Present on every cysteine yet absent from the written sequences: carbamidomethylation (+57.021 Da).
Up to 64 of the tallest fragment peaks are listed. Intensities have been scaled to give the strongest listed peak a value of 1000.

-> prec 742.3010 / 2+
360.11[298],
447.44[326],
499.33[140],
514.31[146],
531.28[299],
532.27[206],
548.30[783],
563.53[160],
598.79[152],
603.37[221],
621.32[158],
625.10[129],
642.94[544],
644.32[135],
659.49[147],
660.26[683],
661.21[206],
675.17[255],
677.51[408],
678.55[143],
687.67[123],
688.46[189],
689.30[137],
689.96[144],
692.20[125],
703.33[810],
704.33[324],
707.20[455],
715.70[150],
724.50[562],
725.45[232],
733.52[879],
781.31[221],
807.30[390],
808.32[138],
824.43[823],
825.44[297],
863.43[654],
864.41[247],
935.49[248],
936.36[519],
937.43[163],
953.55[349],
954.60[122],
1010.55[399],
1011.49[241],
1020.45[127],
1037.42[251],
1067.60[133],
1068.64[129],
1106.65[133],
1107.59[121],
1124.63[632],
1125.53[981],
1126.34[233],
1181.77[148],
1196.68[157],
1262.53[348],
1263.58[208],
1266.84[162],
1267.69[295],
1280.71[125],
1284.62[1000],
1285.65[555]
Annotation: {"y6": 703.33, "y7": 863.43, "y8": 1010.55, "y9": 1125.53, "y9^2+": 563.53, "y10": 1196.68, "y10^2+": 598.79, "b6": 621.32, "b7": 781.31, "b6-18": 603.37, "precursor-18^2+": 733.52, "y6 iso1": 704.33, "y7 iso1": 864.41, "y8 iso1": 1011.49, "y9 iso1": 1126.34}
Sequence: TGEAN[Deamidated]FCPNCGQK (confidence 90%)
Modifications: deamidation on N5
Formula: C59H90N18O23S2
Monoisotopic mass: 1482.5868 Da
Cleavages seen: 5 of 12
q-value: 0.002
From protein: Uncharacterized protein YdjI (ydjI, O34789)
Neutral mass: 1482.587 Da
Order taken from the database: T1-E3, P8-K13

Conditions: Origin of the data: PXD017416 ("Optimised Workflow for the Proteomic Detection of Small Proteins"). The sample analysed here came from Bacillus subtilis subsp. subtilis str. 168. Sample details: strain: 168 trp+; material: cells (intracellular proteins); extract: Lys-C digest; method: LTQ Orbitrap Elite, CID. The fragmentation method was CID. Fragment tolerance: 0.5 m/z.